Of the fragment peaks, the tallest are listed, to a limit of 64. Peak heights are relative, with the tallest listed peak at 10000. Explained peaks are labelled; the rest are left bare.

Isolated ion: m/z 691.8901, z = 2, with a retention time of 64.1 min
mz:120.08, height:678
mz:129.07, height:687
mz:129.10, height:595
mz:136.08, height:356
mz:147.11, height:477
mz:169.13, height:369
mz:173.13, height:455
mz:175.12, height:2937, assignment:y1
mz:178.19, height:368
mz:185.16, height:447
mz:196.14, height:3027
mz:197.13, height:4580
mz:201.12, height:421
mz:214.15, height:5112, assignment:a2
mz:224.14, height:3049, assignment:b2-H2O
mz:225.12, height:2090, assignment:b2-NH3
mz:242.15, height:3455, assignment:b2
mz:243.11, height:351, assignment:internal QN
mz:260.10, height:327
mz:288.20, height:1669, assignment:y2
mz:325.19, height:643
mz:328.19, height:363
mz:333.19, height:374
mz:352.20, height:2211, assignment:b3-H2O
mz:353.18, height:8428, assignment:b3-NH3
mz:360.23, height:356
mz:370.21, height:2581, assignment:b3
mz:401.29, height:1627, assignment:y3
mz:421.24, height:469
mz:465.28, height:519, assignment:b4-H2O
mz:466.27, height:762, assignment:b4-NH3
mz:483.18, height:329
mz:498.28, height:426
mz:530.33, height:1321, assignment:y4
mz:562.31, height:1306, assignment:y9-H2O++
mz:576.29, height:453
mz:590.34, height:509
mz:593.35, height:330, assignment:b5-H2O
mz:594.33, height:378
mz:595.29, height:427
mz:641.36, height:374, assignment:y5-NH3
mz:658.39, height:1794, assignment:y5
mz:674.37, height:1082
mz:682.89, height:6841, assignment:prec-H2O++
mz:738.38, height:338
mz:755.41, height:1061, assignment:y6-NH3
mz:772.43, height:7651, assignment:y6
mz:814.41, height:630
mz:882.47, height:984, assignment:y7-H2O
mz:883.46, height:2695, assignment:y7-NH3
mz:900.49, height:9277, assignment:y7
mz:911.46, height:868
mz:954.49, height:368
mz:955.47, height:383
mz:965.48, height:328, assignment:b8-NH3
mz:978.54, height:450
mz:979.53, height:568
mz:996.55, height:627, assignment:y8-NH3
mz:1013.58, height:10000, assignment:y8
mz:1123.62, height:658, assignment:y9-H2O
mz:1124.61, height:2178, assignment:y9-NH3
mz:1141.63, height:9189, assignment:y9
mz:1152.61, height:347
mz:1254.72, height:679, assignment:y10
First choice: QLQLQNQELLR (prob. 99%)
Chemical formula: C59H103N19O19
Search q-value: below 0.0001
Protein: Sickle tail protein homolog (KIAA1217, Q5T5P2)

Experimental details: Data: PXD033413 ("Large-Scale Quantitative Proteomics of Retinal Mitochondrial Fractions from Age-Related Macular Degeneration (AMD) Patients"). Source species: Homo sapiens. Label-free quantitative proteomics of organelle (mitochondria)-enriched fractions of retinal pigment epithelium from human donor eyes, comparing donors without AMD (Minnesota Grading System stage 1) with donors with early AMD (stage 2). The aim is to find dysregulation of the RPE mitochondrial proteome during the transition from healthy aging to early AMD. Recorded for this sample: material: retinal pigment epithelium, organelle-enriched fraction; clinical group: no AMD (Minnesota Grading System stage 1). Protein digestion was performed with trypsin. MS instrument: Orbitrap Fusion Lumos.